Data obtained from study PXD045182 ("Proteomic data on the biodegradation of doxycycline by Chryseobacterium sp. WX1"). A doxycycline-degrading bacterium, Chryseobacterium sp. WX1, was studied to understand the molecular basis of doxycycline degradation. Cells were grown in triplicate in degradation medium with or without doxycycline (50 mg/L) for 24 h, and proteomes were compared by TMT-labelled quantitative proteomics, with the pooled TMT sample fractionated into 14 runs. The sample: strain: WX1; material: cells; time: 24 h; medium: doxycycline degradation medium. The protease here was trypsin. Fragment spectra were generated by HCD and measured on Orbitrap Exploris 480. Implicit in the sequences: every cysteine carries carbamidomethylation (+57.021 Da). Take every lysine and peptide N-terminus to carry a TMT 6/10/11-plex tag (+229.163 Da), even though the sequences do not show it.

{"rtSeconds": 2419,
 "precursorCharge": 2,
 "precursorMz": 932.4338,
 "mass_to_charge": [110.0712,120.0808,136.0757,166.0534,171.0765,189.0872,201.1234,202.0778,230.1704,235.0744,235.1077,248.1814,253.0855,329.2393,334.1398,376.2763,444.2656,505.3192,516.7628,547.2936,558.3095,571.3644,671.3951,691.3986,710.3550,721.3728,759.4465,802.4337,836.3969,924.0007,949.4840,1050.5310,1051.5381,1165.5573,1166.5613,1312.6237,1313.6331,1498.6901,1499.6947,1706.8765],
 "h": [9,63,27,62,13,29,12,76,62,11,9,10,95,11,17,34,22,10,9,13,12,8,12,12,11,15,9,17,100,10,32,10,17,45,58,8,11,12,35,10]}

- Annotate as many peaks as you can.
  - y1, 166.0534
- y2, 253.0855
- b1, 329.2393
- b2, 444.2656
- b3, 558.3095
- b4, 721.3728
- b5, 836.3969
- b6, 949.4840
- b7, 1050.5310
- b8, 1165.5573
- b9, 1312.6237
- b11, 1498.6901
- y2-CH4SO, 189.0872
- y2-H2O, 235.0744
- int LS, 201.1234
- int DFA, 334.1398
- immonium F, 120.0808
- immonium Y, 136.0757
- tag ion, 230.1704
- b8 iso1, 1166.5613
- b9 iso1, 1313.6331

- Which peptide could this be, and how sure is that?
  1) VDNYDITDFADLSM[Oxidation] | secure, 99%

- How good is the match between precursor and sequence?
  Expected m/z 932.4296; deviation +4.5 ppm.